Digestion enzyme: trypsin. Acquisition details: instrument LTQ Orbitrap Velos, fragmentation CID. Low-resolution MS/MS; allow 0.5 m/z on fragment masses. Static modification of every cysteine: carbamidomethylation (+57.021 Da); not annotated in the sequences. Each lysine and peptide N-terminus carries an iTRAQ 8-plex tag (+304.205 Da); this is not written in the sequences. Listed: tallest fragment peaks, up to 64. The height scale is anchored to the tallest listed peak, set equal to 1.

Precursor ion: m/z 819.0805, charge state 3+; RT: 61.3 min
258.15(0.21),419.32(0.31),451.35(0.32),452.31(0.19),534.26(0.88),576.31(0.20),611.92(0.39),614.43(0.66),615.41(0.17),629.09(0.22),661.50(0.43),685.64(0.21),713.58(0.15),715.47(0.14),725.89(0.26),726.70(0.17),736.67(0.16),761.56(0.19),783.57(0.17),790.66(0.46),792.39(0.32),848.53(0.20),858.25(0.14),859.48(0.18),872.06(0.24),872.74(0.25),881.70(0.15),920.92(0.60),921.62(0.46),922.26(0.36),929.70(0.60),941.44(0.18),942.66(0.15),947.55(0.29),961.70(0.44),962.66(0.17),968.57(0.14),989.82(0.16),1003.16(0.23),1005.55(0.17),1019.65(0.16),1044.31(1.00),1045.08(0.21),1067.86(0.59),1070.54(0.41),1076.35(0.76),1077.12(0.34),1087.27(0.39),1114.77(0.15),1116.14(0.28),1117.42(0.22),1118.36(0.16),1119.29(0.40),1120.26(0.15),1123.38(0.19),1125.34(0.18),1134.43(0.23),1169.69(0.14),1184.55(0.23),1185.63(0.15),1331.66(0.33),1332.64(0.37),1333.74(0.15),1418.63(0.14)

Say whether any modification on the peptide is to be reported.
Yes, the peptide carries oxidation on M14.

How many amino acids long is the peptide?
Its length is 15 residues.

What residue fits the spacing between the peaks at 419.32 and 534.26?
A difference of 114.94 is observed; it matches aspartate (D), residue mass 115.03.

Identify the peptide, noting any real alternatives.
* NDAKNAVEEYVYEM(+15.99)R (prob. 99%)

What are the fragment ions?
451.35 = y3 +EM(+15.99)R, 614.43 = y4 +Y, 713.58 = y5 +V, 1005.55 = y7 +EY, 1134.43 = y8 +E, 1418.63 = y11 +NAV, 961.70 = y13++ +AK, 419.32 = b1 +N, 534.26 = b2 +D, 611.92 = b6++, 661.50 = b7++ +V, 725.89 = b8++ +E, 790.66 = b9++ +E, 872.06 = b10++ +Y, 921.62 = b11++ +V, 1003.16 = b12++ +Y, 1067.86 = b13++ +E, 859.48 = y6-NH3, 615.41 = y4 M+1

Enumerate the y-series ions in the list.
y3, y4, y5, y7, y8, y11 and y13.

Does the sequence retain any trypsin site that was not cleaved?
Missed after K4; count 1.

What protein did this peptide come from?
Heat shock 70 kDa protein 4 (Hspa4, O88600, Rattus norvegicus), residues 615 to 629.

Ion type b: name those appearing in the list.
b1, b2, b6, b7, b8, b9, b10, b11, b12 and b13.